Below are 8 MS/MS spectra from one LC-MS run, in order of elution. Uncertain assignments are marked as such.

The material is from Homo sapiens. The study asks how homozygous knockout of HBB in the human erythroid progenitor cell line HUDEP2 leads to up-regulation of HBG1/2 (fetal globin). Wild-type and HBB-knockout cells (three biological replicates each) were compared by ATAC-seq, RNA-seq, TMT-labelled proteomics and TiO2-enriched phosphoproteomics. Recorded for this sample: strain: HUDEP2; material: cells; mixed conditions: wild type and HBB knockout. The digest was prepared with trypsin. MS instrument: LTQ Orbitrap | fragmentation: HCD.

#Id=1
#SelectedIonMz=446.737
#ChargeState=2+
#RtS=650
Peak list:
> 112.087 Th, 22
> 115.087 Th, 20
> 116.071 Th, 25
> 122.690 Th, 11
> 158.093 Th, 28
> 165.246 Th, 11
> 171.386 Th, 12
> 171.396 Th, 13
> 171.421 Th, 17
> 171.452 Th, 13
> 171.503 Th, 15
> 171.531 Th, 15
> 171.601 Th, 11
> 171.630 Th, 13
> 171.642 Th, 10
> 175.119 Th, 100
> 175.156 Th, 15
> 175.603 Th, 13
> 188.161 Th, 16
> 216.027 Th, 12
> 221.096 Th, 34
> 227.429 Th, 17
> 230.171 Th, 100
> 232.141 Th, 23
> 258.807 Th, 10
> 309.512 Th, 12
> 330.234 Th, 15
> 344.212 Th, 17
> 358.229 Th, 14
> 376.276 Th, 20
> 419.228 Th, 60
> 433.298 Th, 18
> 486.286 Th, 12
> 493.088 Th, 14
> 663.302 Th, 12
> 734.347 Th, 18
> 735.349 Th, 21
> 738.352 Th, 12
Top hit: unidentified

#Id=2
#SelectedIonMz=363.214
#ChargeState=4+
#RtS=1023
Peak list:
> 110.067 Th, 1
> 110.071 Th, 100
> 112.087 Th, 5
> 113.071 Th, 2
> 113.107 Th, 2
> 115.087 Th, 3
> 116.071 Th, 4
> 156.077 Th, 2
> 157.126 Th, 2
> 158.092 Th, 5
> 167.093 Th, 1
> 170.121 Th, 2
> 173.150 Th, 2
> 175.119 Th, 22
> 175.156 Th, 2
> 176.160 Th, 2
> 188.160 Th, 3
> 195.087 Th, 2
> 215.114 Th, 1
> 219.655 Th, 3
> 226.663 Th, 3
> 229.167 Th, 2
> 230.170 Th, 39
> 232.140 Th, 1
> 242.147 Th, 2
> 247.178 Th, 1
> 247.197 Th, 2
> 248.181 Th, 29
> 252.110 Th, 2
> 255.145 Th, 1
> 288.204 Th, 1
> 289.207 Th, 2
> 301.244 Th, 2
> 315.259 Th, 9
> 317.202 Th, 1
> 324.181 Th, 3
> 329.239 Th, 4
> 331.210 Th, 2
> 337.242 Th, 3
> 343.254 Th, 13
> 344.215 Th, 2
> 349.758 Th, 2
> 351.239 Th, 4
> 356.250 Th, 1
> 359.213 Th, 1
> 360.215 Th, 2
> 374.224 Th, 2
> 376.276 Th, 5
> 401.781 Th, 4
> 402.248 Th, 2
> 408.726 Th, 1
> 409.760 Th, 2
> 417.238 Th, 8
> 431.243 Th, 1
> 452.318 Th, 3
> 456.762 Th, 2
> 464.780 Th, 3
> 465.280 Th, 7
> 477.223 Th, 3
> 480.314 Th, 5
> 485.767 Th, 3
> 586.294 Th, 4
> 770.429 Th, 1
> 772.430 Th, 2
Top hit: unidentified

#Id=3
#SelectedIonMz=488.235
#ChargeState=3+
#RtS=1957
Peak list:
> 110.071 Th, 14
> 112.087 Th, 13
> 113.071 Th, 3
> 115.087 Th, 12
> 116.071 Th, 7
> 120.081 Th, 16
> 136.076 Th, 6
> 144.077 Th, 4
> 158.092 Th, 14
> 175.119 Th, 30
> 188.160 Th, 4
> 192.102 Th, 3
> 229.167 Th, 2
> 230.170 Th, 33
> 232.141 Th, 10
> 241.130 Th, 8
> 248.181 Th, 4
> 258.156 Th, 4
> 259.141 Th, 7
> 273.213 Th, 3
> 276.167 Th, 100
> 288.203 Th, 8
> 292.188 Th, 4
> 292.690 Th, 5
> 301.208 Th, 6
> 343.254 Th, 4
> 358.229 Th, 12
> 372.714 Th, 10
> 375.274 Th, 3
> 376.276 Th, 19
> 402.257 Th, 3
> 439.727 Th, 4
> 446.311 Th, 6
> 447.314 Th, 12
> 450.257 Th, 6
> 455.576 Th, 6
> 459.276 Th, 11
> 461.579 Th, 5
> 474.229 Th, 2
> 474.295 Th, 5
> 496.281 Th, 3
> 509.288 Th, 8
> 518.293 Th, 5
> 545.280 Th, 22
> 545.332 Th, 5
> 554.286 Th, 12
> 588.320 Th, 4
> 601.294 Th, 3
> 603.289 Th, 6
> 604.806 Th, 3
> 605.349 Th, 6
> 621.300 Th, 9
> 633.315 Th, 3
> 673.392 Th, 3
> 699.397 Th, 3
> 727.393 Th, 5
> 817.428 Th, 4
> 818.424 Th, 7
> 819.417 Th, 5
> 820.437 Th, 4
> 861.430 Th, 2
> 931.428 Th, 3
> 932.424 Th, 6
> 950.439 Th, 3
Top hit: none found

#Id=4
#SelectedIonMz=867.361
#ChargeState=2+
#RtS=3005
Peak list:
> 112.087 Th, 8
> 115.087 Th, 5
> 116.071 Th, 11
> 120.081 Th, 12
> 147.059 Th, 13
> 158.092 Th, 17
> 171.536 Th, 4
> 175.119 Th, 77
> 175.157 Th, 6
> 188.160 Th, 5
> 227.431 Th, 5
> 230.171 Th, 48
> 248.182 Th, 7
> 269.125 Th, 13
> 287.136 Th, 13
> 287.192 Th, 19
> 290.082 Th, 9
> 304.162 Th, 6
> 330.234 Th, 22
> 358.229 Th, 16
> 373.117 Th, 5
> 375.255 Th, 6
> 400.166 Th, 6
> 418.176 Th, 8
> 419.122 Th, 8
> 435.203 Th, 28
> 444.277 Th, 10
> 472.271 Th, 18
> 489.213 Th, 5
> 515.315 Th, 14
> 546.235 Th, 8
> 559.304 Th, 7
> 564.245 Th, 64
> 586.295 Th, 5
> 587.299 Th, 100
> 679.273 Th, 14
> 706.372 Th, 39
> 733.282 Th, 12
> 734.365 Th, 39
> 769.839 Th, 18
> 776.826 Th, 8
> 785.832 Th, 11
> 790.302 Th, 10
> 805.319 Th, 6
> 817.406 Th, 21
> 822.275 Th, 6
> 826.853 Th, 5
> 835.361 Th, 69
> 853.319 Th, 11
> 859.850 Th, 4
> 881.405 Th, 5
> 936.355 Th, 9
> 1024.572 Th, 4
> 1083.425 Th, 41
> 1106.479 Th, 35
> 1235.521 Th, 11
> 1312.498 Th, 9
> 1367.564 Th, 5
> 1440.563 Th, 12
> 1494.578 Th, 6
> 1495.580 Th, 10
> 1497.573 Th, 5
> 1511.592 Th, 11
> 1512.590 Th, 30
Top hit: [+229.1629]-GANDFM[+15.9949]C[+71.0371]DEMER, probability 90%
Protein: T-complex protein 1 subunit alpha (TCP1, P17987)
What each peak is:
175.119 → y1
304.162 → y2
435.203 → y3
564.245 → y4
679.273 → y5
853.319 → y6
287.192 → b1
358.229 → b2
472.271 → b3
587.299 → b4
734.365 → b5
881.405 → b6
158.092 → y1-NH3
287.136 → y2-NH3
418.176 → y3-NH3
546.235 → y4-H2O
936.355 → y7-CH4SO
1083.425 → y8-CH4SO
1312.498 → y10-CH4SO
817.406 → b6-CH4SO
1106.479 → b8-CH4SO
1235.521 → b9-CH4SO
330.234 → a2
444.277 → a3
559.304 → a4
706.372 → a5
835.361 → prec-CH4SO 2+
290.082 → int C[+71.0371]D
419.122 → int C[+71.0371]DE
112.087 → imm(R-NH3)
120.081 → imm(F)
230.171 → intact tag

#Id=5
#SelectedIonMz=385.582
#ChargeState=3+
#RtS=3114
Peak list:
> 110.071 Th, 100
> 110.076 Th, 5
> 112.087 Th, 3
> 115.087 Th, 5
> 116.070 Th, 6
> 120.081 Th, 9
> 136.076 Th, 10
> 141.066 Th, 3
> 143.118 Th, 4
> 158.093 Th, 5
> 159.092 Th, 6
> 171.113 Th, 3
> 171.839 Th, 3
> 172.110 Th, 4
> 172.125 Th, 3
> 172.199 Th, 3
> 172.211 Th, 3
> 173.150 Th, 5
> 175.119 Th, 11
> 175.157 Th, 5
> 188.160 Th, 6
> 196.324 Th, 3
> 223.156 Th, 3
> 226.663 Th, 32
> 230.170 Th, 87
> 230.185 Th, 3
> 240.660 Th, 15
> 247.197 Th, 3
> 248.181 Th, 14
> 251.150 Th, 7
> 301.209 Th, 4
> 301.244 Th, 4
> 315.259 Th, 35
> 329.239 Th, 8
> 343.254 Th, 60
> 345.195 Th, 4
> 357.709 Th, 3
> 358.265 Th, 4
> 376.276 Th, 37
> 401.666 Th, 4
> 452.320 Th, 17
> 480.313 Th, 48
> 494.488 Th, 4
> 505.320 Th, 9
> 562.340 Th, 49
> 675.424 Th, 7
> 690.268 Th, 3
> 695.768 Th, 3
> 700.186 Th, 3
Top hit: no peptide assigned

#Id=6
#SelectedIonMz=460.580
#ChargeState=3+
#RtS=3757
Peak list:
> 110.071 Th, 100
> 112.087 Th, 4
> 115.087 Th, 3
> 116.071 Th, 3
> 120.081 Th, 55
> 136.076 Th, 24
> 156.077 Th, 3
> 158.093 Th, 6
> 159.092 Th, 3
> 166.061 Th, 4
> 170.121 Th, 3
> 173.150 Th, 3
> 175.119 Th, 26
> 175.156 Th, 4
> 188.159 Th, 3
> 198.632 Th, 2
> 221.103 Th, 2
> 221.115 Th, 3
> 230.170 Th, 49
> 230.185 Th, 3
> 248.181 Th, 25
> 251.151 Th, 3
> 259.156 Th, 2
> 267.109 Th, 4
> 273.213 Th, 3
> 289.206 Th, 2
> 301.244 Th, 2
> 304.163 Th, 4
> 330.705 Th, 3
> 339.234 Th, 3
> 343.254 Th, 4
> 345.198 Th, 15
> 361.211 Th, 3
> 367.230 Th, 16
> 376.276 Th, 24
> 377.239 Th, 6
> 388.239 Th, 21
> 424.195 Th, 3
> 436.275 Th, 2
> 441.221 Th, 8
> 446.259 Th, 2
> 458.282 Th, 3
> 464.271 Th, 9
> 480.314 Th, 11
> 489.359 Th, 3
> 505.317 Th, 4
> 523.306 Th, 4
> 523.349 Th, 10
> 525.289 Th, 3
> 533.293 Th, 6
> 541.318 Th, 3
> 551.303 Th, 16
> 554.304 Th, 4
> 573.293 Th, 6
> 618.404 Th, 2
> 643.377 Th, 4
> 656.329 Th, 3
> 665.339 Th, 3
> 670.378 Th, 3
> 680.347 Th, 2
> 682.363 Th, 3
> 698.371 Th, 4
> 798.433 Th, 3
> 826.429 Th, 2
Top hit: (tmt)-FSSFQIHER, probability 99%
Mods: a TMT 6/10/11-plex tag on the N-terminus | Calculated monoisotopic mass: 1378.7196 Da | Explained intensity: 58% | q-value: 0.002 | Protein: Zinc finger protein 700 (ZNF700, Q9H0M5) | Residues whose order the peaks leave open: none
What each peak is:
175.119 → y1
304.163 → y2
441.221 → y3
221.115 → y3 2+
554.304 → y4
682.363 → y5
377.239 → b1
464.271 → b2
551.303 → b3
698.371 → b4
826.429 → b5
158.093 → y1-NH3
424.195 → y3-NH3
665.339 → y5-NH3
446.259 → b2-H2O
533.293 → b3-H2O
436.275 → a2
523.306 → a3
670.378 → a4
798.433 → a5
251.151 → int IH
267.109 → int HE
110.071 → imm(H)
112.087 → imm(R-NH3)
120.081 → imm(F)
230.170 → intact tag

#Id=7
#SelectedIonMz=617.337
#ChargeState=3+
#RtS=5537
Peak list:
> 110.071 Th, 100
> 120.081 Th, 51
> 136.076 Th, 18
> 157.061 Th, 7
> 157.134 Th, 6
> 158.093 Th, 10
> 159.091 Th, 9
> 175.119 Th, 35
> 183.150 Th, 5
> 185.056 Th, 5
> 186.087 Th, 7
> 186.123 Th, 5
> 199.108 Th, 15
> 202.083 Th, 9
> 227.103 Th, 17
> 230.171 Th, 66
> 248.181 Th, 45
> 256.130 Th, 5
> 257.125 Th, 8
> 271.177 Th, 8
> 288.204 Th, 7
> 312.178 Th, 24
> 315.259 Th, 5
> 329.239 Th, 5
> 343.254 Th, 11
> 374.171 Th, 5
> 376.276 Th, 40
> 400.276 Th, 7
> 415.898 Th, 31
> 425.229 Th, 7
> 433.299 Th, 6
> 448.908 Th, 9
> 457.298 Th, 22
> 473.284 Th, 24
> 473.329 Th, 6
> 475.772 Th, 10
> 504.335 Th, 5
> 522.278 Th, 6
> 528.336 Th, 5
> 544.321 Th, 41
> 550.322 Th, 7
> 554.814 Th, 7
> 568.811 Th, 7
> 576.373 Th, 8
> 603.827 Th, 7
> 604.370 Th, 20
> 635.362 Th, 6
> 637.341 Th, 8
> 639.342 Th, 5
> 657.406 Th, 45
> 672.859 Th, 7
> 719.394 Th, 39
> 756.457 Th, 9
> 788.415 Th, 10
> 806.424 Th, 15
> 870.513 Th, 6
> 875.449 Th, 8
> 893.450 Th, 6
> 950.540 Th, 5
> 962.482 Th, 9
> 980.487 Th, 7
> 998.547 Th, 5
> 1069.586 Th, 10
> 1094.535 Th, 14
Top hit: unidentified

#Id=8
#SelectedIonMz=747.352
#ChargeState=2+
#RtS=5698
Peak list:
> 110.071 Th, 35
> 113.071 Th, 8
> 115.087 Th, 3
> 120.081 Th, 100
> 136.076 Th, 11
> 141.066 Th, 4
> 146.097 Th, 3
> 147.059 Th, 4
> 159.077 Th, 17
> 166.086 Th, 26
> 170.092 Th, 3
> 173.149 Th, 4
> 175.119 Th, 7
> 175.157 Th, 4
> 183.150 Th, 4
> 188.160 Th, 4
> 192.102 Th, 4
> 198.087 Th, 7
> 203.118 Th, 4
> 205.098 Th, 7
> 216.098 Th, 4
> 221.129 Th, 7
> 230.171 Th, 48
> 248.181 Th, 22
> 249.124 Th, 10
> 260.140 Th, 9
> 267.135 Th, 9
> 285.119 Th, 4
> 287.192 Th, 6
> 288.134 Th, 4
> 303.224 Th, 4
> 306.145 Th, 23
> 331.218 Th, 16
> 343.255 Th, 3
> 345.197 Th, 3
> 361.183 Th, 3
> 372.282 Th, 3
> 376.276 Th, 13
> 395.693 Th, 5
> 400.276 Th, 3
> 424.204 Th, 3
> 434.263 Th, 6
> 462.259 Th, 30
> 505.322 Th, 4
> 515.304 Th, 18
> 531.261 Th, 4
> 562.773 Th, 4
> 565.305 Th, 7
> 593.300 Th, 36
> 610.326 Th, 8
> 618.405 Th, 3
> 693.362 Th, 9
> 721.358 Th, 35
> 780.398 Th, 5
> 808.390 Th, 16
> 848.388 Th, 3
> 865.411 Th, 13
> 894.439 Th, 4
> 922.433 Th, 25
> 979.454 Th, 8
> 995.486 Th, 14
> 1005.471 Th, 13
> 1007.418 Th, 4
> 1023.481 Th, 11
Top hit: unidentified